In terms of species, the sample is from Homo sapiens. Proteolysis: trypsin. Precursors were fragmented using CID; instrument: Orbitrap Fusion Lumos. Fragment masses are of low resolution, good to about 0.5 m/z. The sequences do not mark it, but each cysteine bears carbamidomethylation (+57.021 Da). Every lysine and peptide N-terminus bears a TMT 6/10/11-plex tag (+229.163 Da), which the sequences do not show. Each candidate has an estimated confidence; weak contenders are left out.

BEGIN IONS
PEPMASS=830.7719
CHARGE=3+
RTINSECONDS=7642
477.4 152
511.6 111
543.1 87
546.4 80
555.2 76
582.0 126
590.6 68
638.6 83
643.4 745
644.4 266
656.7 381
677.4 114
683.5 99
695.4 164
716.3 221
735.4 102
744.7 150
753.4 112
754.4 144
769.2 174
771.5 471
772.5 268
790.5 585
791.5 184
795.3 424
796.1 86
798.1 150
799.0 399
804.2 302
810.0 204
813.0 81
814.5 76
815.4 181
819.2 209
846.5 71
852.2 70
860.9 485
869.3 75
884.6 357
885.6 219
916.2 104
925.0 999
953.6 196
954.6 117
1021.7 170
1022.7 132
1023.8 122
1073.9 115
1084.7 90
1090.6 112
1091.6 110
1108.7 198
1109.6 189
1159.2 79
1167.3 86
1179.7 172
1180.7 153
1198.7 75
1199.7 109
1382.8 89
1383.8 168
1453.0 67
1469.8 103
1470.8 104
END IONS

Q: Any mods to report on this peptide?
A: None to report.

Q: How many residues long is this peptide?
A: 21 residues.

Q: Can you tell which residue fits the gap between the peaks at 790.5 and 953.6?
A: Gap 163.1: tyrosine (Y), residue mass 163.1.

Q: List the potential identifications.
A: TTSSAIYMNLASHIQPGTVNR
P(correct): 99%
Could also be: none

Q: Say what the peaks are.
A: 546.4 -> y5 | 643.4 -> y6 | 771.5 -> y7 | 884.6 -> y8 | 1021.7 -> y9 | 511.6 -> y9++ | 1108.7 -> y10 | 555.2 -> y10++ | 1179.7 -> y11 | 590.6 -> y11++ | 677.4 -> b5 | 790.5 -> b6 | 953.6 -> b7 | 1084.7 -> b8 | 1198.7 -> b9 | 656.7 -> b10++ | 1382.8 -> b11 | 1469.8 -> b12 | 735.4 -> b12++ | 804.2 -> b13++ | 860.9 -> b14++ | 754.4 -> y7-NH3 | 1090.6 -> y10-H2O | 795.3 -> b13-H2O++ | 644.4 -> y6 M+1 | 791.5 -> b6 M+1 | 885.6 -> y8 M+1 | 954.6 -> b7 M+1 | 1022.7 -> y9 M+1 | 1180.7 -> y11 M+1 | 1470.8 -> b12 M+1

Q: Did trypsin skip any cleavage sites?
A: It has none.

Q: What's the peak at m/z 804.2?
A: That's b13++ at m/z 804.2, in other words the first 13 residues (TTSSAIYMNLASH), charge 2+.

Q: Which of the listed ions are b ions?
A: b5, b6, b7, b8, b9, b10, b11, b12, b13 and b14.

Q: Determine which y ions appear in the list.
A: y5, y6, y7, y8, y9, y10 and y11.